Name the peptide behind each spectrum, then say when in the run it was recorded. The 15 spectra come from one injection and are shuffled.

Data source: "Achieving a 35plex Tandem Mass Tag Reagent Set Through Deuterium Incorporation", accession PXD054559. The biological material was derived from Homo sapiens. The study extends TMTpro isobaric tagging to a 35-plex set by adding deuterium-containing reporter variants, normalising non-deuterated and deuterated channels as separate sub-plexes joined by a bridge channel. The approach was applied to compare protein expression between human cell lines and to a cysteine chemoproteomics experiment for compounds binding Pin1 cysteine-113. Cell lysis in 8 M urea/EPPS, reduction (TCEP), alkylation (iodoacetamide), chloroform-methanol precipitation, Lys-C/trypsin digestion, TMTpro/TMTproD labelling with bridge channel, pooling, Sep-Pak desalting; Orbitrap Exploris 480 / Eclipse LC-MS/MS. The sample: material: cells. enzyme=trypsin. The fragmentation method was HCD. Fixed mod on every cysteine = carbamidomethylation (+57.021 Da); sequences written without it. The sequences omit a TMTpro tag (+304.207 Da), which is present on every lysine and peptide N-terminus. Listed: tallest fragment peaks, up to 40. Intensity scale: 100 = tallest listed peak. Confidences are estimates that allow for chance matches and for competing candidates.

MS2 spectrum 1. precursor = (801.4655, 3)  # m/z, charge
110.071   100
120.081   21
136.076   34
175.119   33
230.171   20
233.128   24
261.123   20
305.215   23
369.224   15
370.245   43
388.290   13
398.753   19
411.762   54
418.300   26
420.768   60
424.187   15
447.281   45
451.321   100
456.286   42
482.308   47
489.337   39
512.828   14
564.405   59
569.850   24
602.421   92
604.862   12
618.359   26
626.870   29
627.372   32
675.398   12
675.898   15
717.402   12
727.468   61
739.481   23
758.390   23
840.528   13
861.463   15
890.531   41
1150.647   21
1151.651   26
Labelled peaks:
* 451.321 = y1
* 564.405 = y2
* 727.468 = y3
* 890.531 = y4
* 1150.647 = y6
* 418.300 = b1
* 489.337 = b2
* 602.421 = b3
* 739.481 = b4
* 370.245 = b4^2
* 840.528 = b5
* 420.768 = b5^2
* 456.286 = b6^2
* 512.828 = b7^2
* 569.850 = b8^2
* 626.870 = b9^2
* 675.398 = b10^2
* 411.762 = b5-H2O^2
* 447.281 = b6-H2O^2
* 618.359 = b9-NH3^2
* 233.128 = int. PY-CO
* 261.123 = int. PY
* 424.187 = int. PYY
* 110.071 = immonium H
* 136.076 = immonium Y
* 305.215 = tag ion
* 627.372 = b9^2 M+1
* 675.898 = b10^2 M+1
* 1151.651 = y6 M+1
Proposed sequence: IALHTALNNPYYYLK
Conf.: 99%
Lower-ranked matches: none close
Elution time: 79.2 minutes

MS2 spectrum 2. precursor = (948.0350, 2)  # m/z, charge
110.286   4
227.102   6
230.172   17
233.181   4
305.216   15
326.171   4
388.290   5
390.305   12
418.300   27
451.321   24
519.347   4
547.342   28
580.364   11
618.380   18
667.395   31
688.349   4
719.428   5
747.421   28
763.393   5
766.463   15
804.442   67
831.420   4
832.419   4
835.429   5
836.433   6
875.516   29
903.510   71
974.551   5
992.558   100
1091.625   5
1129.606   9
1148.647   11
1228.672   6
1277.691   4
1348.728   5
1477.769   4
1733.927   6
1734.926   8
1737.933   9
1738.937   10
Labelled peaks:
* 451.321 = y1
* 580.364 = y2
* 667.395 = y3
* 766.463 = y4
* 992.558 = y6
* 1091.625 = y7
* 1148.647 = y8
* 1277.691 = y9
* 1348.728 = y10
* 1477.769 = y11
* 418.300 = b1
* 547.342 = b2
* 618.380 = b3
* 747.421 = b4
* 804.442 = b5
* 903.510 = b6
* 1129.606 = b8
* 1228.672 = b9
* 974.551 = y6-H2O
* 390.305 = a1
* 519.347 = a2
* 719.428 = a4
* 875.516 = a6
* 227.102 = int. PE
* 326.171 = int. VPE
* 305.216 = tag ion
Proposed sequence: LEAEGVPEVSEK
Conf.: 99%
Lower-ranked matches: none close
Elution time: 49.5 minutes

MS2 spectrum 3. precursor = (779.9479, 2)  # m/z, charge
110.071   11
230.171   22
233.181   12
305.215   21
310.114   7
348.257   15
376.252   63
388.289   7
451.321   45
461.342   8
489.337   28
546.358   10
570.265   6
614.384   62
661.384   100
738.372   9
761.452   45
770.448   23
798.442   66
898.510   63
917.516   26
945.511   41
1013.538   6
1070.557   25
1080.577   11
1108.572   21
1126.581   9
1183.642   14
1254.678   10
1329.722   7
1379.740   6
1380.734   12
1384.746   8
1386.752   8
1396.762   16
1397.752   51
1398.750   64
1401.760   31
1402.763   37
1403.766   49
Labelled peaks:
* 451.321 = y1
* 614.384 = y2
* 761.452 = y3
* 898.510 = y4
* 1013.538 = y5
* 1070.557 = y6
* 1183.642 = y7
* 376.252 = b1
* 489.337 = b2
* 546.358 = b3
* 661.384 = b4
* 798.442 = b5
* 945.511 = b6
* 1108.572 = b7
* 348.257 = a1
* 461.342 = a2
* 770.448 = a5
* 917.516 = a6
* 1080.577 = a7
* 310.114 = int. GDH
* 110.071 = immonium H
* 305.215 = tag ion
Proposed sequence: AIGDHFYK
Conf.: 99%
Lower-ranked matches: none close
Elution time: 34.9 minutes

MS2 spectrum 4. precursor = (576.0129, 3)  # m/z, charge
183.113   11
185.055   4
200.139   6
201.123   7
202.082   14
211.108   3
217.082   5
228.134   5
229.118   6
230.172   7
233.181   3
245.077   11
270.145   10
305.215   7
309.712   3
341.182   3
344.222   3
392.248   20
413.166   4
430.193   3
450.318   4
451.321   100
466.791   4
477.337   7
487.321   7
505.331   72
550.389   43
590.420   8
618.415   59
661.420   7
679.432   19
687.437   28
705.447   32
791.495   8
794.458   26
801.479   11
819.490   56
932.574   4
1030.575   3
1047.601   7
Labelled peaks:
* 451.321 = y1
* 550.389 = y2
* 679.432 = y3
* 794.458 = y4
* 392.248 = b1
* 505.331 = b2
* 618.415 = b3
* 705.447 = b4
* 819.490 = b5
* 932.574 = b6
* 1047.601 = b7
* 661.420 = y3-H2O
* 487.321 = b2-H2O
* 687.437 = b4-H2O
* 801.479 = b5-H2O
* 1030.575 = b7-NH3
* 477.337 = a2
* 590.420 = a3
* 791.495 = a5
* 183.113 = int. LS-H2O
* 200.139 = int. NL-CO
* 201.123 = int. LS
* 202.082 = int. SN
* 217.082 = int. DE-CO
* 228.134 = int. NL
* 229.118 = int. LD
* 245.077 = int. DE
* 430.193 = int. SNLD
* 305.215 = tag ion
Proposed sequence: SLLSNLDEVK
Conf.: 99%
Lower-ranked matches: none close
Elution time: 70.8 minutes

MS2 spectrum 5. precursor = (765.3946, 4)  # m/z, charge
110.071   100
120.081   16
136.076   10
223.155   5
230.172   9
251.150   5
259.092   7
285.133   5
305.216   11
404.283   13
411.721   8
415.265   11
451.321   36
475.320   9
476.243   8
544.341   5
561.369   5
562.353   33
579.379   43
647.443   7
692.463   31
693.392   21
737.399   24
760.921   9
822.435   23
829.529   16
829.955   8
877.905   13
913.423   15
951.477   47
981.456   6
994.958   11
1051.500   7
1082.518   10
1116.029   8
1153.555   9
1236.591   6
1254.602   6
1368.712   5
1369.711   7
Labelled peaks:
* 451.321 = y1
* 579.379 = y2
* 692.463 = y3
* 829.529 = y4
* 415.265 = y4^2
* 760.921 = y10^2
* 404.283 = b1
* 475.320 = b2
* 562.353 = b3
* 693.392 = b4
* 822.435 = b5
* 951.477 = b6
* 1082.518 = b7
* 1153.555 = b8
* 1254.602 = b9
* 877.905 = b13^2
* 913.423 = b14^2
* 994.958 = b15^2
* 1051.500 = b16^2
* 561.369 = y2-H2O
* 544.341 = b3-H2O
* 1236.591 = b9-H2O
* 223.155 = int. HL-CO
* 251.150 = int. HL
* 259.092 = int. EE
* 285.133 = int. FH
* 110.071 = immonium H
* 120.081 = immonium F
* 136.076 = immonium Y
* 305.216 = tag ion
Proposed sequence: VASMEEMATFHTDAYLQHLQK
Conf.: 99%
Lower-ranked matches: none close
Elution time: 76.9 minutes

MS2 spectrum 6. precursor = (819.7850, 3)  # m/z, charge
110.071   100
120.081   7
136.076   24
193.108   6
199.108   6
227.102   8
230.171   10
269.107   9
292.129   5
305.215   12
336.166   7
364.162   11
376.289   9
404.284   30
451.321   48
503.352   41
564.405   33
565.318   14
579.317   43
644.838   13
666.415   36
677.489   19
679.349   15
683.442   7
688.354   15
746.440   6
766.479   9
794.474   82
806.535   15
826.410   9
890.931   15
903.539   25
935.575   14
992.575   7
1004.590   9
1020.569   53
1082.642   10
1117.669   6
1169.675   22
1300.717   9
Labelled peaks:
* 451.321 = y1
* 564.405 = y2
* 677.489 = y3
* 806.535 = y4
* 935.575 = y5
* 1082.642 = y6
* 1169.675 = y7
* 1300.717 = y8
* 404.284 = b1
* 503.352 = b2
* 666.415 = b3
* 794.474 = b4
* 1020.569 = b6
* 579.317 = b7^2
* 644.838 = b8^2
* 688.354 = b9^2
* 826.410 = b11^2
* 890.931 = b12^2
* 679.349 = b9-H2O^2
* 376.289 = a1
* 766.479 = a4
* 992.575 = a6
* 199.108 = int. PE-CO
* 227.102 = int. PE
* 269.107 = int. HM
* 292.129 = int. YQ
* 364.162 = int. PEH
* 110.071 = immonium H
* 120.081 = immonium F
* 136.076 = immonium Y
* 305.215 = tag ion
Proposed sequence: VVYQPEHMSFEELLK
Conf.: 99%
Lower-ranked matches: none close
Elution time: 84.5 minutes

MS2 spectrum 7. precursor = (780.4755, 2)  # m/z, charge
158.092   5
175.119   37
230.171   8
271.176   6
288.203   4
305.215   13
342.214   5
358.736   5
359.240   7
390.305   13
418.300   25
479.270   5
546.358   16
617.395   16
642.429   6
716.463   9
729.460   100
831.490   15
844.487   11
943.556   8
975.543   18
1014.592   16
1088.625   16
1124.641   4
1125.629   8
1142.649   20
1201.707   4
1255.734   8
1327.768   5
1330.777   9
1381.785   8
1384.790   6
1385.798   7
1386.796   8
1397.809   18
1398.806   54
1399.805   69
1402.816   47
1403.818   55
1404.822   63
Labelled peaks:
* 175.119 = y1
* 288.203 = y2
* 359.240 = y3
* 642.429 = y6
* 729.460 = y7
* 844.487 = y8
* 943.556 = y9
* 1014.592 = y10
* 1142.649 = y11
* 418.300 = b1
* 546.358 = b2
* 617.395 = b3
* 716.463 = b4
* 831.490 = b5
* 975.543 = b7
* 1088.625 = b8
* 1201.707 = b9
* 158.092 = y1-NH3
* 271.176 = y2-NH3
* 342.214 = y3-NH3
* 1124.641 = y11-H2O
* 1125.629 = y11-NH3
* 390.305 = a1
* 305.215 = tag ion
Proposed sequence: LQAVDSGLIALR
Conf.: 99%
Lower-ranked matches: none close
Elution time: 75.0 minutes

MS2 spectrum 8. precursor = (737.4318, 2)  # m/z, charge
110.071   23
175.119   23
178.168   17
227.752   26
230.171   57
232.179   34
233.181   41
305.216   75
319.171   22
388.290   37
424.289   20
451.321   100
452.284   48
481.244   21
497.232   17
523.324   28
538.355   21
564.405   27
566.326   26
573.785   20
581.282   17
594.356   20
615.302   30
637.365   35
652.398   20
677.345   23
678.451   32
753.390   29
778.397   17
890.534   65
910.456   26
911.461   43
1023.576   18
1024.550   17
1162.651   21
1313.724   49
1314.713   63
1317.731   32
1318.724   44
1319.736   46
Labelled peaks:
* 451.321 = y1
* 564.405 = y2
* 452.284 = b1
* 523.324 = b2
* 594.356 = b3
* 910.456 = b6
* 778.397 = b5-NH3
* 424.289 = a1
* 305.216 = tag ion
Proposed sequence: FAANSDLK
Conf.: 98%
Lower-ranked matches: none close
Elution time: 38.9 minutes

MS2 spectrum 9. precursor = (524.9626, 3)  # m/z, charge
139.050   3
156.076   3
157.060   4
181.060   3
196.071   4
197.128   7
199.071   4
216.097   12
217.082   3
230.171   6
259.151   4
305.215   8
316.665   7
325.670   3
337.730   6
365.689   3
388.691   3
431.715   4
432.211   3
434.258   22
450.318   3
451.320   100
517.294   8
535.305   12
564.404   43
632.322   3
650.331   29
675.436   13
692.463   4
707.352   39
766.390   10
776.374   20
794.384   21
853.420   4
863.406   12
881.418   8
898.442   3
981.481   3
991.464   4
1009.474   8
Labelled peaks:
* 451.320 = y1
* 564.404 = y2
* 692.463 = y3
* 434.258 = b1
* 535.305 = b2
* 650.331 = b3
* 707.352 = b4
* 794.384 = b5
* 881.418 = b6
* 1009.474 = b7
* 675.436 = y3-NH3
* 517.294 = b2-H2O
* 632.322 = b3-H2O
* 776.374 = b5-H2O
* 863.406 = b6-H2O
* 991.464 = b7-H2O
* 766.390 = a5
* 853.420 = a6
* 981.481 = a7
* 199.071 = int. TD-H2O
* 216.097 = int. SQ
* 217.082 = int. TD
* 305.215 = tag ion
Proposed sequence: ETDGSSQIK
Conf.: 99%
Lower-ranked matches: none close
Elution time: 16.9 minutes

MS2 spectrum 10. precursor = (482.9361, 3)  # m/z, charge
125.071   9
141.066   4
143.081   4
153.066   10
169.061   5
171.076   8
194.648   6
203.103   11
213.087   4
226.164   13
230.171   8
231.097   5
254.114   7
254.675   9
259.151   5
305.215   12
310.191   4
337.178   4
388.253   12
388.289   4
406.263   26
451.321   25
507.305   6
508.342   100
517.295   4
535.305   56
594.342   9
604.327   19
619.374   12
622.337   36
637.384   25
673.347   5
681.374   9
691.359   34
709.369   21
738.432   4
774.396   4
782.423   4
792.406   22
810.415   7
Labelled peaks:
* 451.321 = y1
* 226.164 = y1^2
* 508.342 = y2
* 254.675 = y2^2
* 637.384 = y3
* 738.432 = y4
* 406.263 = b1
* 535.305 = b2
* 622.337 = b3
* 709.369 = b4
* 810.415 = b5
* 619.374 = y3-H2O
* 310.191 = y3-H2O^2
* 517.295 = b2-H2O
* 604.327 = b3-H2O
* 691.359 = b4-H2O
* 792.406 = b5-H2O
* 594.342 = a3
* 681.374 = a4
* 782.423 = a5
* 203.103 = int. TE-CO
* 213.087 = int. TE-H2O
* 231.097 = int. TE
* 305.215 = tag ion
Proposed sequence: TESSTEGK
Conf.: 99%
Lower-ranked matches: none close
Elution time: 11.7 minutes

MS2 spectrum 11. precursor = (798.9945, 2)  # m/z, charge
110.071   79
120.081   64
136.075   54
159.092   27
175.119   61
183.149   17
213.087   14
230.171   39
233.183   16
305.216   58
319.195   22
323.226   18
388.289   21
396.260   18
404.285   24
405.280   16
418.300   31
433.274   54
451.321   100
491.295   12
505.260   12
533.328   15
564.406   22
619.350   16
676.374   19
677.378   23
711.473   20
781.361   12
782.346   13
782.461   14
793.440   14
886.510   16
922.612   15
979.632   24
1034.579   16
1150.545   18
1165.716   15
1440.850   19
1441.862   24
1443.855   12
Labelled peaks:
* 451.321 = y1
* 564.406 = y2
* 711.473 = y3
* 433.274 = b1
* 619.350 = b2
* 676.374 = b3
* 886.510 = b5
* 405.280 = a1
* 120.081 = immonium F
* 159.092 = immonium W
* 305.216 = tag ion
Proposed sequence: QWGPIFLK
Conf.: 99%
Lower-ranked matches: none close
Elution time: 84.3 minutes

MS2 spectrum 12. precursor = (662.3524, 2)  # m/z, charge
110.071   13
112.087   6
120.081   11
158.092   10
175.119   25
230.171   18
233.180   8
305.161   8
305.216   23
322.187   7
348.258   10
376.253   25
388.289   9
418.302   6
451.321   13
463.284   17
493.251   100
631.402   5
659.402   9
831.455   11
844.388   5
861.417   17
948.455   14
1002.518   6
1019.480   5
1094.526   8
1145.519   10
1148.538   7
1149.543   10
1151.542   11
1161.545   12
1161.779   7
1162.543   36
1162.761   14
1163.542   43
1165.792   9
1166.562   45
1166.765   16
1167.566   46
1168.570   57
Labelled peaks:
* 175.119 = y1
* 322.187 = y2
* 493.251 = y4
* 861.417 = y8
* 948.455 = y9
* 376.253 = b1
* 463.284 = b2
* 659.402 = b4
* 831.455 = b6
* 1002.518 = b8
* 158.092 = y1-NH3
* 305.161 = y2-NH3
* 844.388 = y8-NH3
* 348.258 = a1
* 112.087 = immonium R-NH3
* 120.081 = immonium F
* 305.216 = tag ion
Proposed sequence: ASPVGDGNFR
Conf.: 99%
Lower-ranked matches: none close
Elution time: 20.8 minutes

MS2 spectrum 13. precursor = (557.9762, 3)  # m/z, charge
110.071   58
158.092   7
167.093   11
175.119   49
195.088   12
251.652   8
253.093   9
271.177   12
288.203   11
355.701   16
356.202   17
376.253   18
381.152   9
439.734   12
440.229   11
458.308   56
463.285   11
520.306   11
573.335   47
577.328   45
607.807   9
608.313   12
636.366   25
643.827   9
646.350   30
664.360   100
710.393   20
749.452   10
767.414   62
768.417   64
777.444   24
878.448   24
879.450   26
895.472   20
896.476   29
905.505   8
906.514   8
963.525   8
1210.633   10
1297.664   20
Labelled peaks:
* 175.119 = y1
* 288.203 = y2
* 458.308 = y4
* 573.335 = y5
* 710.393 = y6
* 355.701 = y6^2
* 767.414 = y7
* 895.472 = y8
* 376.253 = b1
* 463.285 = b2
* 520.306 = b3
* 577.328 = b4
* 664.360 = b5
* 777.444 = b6
* 905.505 = b7
* 607.807 = b10^2
* 158.092 = y1-NH3
* 271.177 = y2-NH3
* 878.448 = y8-NH3
* 646.350 = b5-H2O
* 636.366 = a5
* 749.452 = a6
* 167.093 = int. GH-CO
* 195.088 = int. GH
* 253.093 = int. HD
* 381.152 = int. GHDA
* 110.071 = immonium H
* 608.313 = b10^2 M+1
* 879.450 = y8-NH3 M+1
* 906.514 = b7 M+1
Proposed sequence: ASGGSLQGHDAVLR
Conf.: 99%
Lower-ranked matches: none close
Elution time: 17.5 minutes

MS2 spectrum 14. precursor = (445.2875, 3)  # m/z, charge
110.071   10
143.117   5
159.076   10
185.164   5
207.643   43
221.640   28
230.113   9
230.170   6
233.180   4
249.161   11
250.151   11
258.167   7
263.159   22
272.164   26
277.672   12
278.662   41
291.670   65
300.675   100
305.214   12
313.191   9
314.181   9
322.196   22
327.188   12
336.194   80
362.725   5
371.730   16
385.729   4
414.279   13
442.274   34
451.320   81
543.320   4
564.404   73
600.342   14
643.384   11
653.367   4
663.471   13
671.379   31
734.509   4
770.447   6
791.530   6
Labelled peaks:
* 451.320 = y1
* 564.404 = y2
* 663.471 = y3
* 734.509 = y4
* 791.530 = y5
* 442.274 = b1
* 221.640 = b1^2
* 543.320 = b2
* 272.164 = b2^2
* 600.342 = b3
* 300.675 = b3^2
* 671.379 = b4
* 336.194 = b4^2
* 770.447 = b5
* 385.729 = b5^2
* 263.159 = b2-H2O^2
* 291.670 = b3-H2O^2
* 653.367 = b4-H2O
* 327.188 = b4-H2O^2
* 414.279 = a1
* 643.384 = a4
* 159.076 = int. TG
* 230.113 = int. TGA
* 110.071 = immonium H
* 305.214 = tag ion
Proposed sequence: HTGAVLK
Conf.: 99%
Lower-ranked matches: none close
Elution time: 17.3 minutes

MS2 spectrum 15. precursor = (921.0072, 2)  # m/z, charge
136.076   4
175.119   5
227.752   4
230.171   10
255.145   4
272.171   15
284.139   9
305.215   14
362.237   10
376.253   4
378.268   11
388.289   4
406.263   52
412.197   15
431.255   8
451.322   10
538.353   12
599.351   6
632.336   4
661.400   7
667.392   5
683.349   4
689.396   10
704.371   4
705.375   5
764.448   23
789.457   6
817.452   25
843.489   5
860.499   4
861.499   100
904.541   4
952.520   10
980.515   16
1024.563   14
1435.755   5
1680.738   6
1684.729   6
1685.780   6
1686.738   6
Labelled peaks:
* 451.322 = y1
* 538.353 = y2
* 667.392 = y3
* 764.448 = y4
* 861.499 = y5
* 431.255 = y5^2
* 1024.563 = y6
* 1435.755 = y9
* 406.263 = b1
* 689.396 = b3
* 817.452 = b4
* 980.515 = b5
* 843.489 = y5-H2O
* 378.268 = a1
* 661.400 = a3
* 789.457 = a4
* 952.520 = a5
* 284.139 = int. PW
* 412.197 = int. PWQ
* 136.076 = immonium Y
* 305.215 = tag ion
Proposed sequence: TPWQYPPESK
Conf.: 99%
Lower-ranked matches: none close
Elution time: 47.0 minutes